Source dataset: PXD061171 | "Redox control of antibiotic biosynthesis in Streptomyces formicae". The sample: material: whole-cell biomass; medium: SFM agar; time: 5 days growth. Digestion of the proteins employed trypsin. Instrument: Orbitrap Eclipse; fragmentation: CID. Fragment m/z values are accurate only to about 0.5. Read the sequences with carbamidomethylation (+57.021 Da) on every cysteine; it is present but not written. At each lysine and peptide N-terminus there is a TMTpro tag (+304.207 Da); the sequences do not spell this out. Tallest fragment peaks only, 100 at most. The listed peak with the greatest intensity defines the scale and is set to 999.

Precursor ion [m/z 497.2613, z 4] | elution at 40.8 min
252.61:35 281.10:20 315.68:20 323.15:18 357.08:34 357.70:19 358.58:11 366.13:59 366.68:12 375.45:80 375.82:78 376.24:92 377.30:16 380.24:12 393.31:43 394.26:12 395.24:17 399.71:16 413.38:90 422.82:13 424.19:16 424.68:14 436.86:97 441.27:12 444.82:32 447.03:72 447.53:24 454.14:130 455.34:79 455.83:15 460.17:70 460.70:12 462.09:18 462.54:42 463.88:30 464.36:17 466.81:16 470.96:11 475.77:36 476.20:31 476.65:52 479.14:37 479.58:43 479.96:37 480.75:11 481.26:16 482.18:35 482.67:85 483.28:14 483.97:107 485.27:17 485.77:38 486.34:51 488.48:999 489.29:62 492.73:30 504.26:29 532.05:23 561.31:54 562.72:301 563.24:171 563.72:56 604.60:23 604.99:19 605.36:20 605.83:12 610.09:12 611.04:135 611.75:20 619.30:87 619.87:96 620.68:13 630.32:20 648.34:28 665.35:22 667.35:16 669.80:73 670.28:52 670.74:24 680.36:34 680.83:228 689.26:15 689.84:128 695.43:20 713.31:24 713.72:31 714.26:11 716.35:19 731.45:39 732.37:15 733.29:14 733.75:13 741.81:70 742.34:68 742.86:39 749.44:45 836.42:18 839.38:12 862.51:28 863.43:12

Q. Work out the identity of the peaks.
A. y(5) = 619.30, y(7)++ +RP = 436.86, y(9)++ +HD = 562.72, y(10)+++ +L = 413.38, b(1) +A = 376.24, b(2) +Q = 504.26, b(3) +G = 561.31, b(4) +S = 648.34, b(5) +T = 749.44, b(6) +L = 862.51, b(5)++ or y(9)+++ = 375.45, b(1) isotope = 377.30, b(6) isotope = 863.43

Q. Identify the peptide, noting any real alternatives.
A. AQGSTLHDRPGSNWR, probability 0.99